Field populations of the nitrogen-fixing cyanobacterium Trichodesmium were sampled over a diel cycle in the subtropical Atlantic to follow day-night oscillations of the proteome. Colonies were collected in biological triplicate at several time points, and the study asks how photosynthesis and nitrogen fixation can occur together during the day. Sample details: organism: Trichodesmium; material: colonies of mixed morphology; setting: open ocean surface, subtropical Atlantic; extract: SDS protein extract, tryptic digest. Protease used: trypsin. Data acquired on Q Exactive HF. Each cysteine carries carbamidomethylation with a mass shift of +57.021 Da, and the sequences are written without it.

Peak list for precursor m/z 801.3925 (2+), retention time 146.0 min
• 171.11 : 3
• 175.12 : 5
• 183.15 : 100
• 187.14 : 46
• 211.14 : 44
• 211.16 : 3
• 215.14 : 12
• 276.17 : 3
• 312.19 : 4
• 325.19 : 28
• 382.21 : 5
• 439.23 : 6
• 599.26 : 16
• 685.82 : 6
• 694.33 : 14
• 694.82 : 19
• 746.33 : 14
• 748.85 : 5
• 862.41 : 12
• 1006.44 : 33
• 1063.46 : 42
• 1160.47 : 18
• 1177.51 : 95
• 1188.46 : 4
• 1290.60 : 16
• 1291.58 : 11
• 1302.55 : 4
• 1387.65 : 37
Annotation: 175.12 y1 +R, 276.17 y2 +T, 439.23 y3 +Y, 599.26 y4 +C, 746.33 y5 +F, 1006.44 y7 +PY, 1063.46 y8 +G, 1177.51 y9 +N, 1290.60 y10 +I, 1387.65 y11 +P, 694.33 y11 2+, 215.14 b2 +TI, 312.19 b3 +P, 1160.47 y9-NH3, 187.14 a2, 183.15 int. IP-CO, 211.14 int. IP, 325.19 int. PIN, 382.21 int. PING, 694.82 y11 2+ isotope
Interpretation: TIPINGPYFCYTR
Confidence in the match: 99%
Chemical formula: C74H108N18O20S
Calculated monoisotopic mass: 1600.7708 Da
Share of listed intensity explained: 92%
Bond coverage: 10 of 12
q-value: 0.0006
Order taken from the database: T1-I2, P7-Y8